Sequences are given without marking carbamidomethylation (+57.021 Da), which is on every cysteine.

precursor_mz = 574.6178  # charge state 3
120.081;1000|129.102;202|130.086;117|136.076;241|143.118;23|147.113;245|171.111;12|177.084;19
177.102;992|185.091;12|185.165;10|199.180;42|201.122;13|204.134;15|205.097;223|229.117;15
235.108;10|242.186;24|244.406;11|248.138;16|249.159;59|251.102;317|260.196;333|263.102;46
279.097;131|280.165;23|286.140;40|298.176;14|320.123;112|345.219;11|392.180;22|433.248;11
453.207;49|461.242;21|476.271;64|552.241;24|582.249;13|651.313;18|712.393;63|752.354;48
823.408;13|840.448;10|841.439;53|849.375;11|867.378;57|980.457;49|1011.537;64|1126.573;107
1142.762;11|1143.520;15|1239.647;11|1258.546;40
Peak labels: 147.113 [y1 +K]; 260.196 [y2 +I]; 476.271 [y4 +TD]; 712.393 [y6 +HV]; 841.439 [y7 +E]; 1011.537 [y9 +GL]; 1126.573 [y10 +D]; 1239.647 [y11 +L]; 205.097 [b2 +GF]; 320.123 [b3 +D]; 129.102 [y1-H2O]; 130.086 [y1-NH3]; 242.186 [y2-H2O]; 177.102 [a2]; 143.118 [int GL-CO]; 171.111 [int GL]; 201.122 [int VT]; 229.117 [int LD]; 235.108 [int FD-CO]; 251.102 [int DY-CO]; 263.102 [int FD]; 279.097 [int DY]; 286.140 [int LDG]; 392.180 [int DYL]; 453.207 [int HVTD]; 120.081 [Imm-F]; 136.076 [Imm-Y]
Sequence: GFDYLDGLEHVTDIK, probability 0.99
Chemical formula: C78H116N18O26; Calculated mass: 1720.8308 Da; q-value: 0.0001; From protein: Distal membrane arm assembly component 2 like (DMAC2L, H0ZSH6)

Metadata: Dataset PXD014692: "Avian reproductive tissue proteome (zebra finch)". Origin (species): Taeniopygia guttata. The sample: run type: fraction series; extract: RIPA buffer protein extract, SDS-PAGE in-gel tryptic digest. The proteins had been digested by trypsin. Instrument: Q Exactive; fragmentation: HCD.